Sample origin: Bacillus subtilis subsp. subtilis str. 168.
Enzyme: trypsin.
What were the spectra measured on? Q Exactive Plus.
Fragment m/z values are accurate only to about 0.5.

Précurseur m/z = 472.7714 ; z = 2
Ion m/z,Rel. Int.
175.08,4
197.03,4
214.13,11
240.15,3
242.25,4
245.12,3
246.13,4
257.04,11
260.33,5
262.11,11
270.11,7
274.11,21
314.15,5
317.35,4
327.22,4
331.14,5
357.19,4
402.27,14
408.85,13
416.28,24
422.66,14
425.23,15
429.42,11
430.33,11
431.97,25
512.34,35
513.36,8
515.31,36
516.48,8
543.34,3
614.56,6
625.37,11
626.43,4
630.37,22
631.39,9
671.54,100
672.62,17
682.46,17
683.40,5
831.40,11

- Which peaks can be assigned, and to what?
  y6 671.54, y4 515.31, y7^2 416.28, b2 274.11, y6 M+1 672.62, y3 402.27, y7 831.40, y4 M+1 516.48, y2-18 270.11, y5 614.56, b3-17 314.15, b3 331.14, a2 246.13, y1 175.08, b5 543.34

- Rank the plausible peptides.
  IC[Carbamidomethyl]GVINLR (near certain)